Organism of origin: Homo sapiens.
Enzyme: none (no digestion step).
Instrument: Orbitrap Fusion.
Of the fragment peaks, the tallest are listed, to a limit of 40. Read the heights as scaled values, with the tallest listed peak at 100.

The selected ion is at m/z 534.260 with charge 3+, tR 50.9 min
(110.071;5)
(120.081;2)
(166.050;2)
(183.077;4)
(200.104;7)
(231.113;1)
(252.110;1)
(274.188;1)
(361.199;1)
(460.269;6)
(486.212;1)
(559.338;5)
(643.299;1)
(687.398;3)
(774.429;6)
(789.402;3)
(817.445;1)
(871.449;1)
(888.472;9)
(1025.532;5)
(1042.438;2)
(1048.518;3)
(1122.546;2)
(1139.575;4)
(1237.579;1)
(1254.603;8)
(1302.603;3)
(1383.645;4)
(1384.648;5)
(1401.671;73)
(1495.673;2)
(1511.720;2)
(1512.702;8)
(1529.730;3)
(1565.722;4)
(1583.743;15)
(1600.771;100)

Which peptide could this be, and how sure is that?
AQFDNHNSQVWRV
How sure: almost certain, 99%
Alternatives: none close

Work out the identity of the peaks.
  274.188 y2
  460.269 y3
  559.338 y4
  687.398 y5
  774.429 y6
  888.472 y7
  1025.532 y8
  1139.575 y9
  1254.603 y10
  1401.671 y11
  1529.730 y12
  200.104 b2
  1042.438 b9
  871.449 y7-NH3
  1122.546 y9-NH3
  1237.579 y10-NH3
  1384.648 y11-NH3
  1511.720 y12-H2O
  1512.702 y12-NH3
  183.077 b2-NH3
  1600.771 parent
  252.110 int(NH)
  110.071 H immonium
  120.081 F immonium

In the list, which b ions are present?
b2 and b9.

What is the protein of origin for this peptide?
Nucleoporin SEH1 (SEH1L, Q96EE3), residues 272 to 284.

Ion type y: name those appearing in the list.
y2, y3, y4, y5, y6, y7, y8, y9, y10, y11 and y12.

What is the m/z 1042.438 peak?
At m/z 1042.438 the ion is b9, which denotes the first 9 residues (AQFDNHNSQ), charge 1+.